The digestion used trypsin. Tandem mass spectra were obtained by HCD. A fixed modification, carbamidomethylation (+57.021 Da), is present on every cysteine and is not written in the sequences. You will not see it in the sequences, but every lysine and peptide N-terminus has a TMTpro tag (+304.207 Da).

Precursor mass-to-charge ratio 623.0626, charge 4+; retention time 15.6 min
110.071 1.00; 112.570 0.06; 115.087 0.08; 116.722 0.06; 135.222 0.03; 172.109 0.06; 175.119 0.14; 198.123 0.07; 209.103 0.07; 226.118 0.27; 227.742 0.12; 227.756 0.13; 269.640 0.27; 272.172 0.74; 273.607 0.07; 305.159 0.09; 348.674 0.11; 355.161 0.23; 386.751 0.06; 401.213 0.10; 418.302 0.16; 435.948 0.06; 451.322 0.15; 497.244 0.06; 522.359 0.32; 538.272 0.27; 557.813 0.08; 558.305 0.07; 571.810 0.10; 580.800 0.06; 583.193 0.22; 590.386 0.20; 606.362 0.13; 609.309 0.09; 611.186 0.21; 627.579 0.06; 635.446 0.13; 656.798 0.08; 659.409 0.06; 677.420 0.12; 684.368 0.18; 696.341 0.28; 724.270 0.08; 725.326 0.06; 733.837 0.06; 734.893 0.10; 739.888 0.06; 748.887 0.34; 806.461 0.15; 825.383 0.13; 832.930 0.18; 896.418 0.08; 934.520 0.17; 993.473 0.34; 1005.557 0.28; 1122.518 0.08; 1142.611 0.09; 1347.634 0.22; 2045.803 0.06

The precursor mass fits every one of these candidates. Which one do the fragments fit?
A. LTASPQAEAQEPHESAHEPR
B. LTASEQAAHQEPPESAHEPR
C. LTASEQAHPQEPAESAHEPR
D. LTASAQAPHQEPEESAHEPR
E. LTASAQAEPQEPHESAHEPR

The answer is C, LTASEQAHPQEPAESAHEPR.

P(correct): 0.99
Fragment annotation: 110.071: imm(H); 272.172: y2; 993.473: y9; 748.887: b11^2; 696.341: y6; 1005.557: b7; 538.272: y4; 269.640: y4^2; 226.118: internal PQ; 355.161: internal PQE; 1347.634: y12; 590.386: b3; 684.368: b10^2; 832.930: b13^2; 934.520: b6; 418.302: b1; 806.461: b5; 175.119: y1; 825.383: y7; 677.420: b4; 348.674: y6^2; 401.213: y3; 571.810: b8^2; 305.159: y5^2; 609.309: y5; 1142.611: b8; 896.418: y8; 1122.518: y10; 209.103: internal AH; 198.123: internal PQ-28; 659.409: b4-18; 497.244: y9^2; 733.837: y13-18^2; 739.888: b11-18^2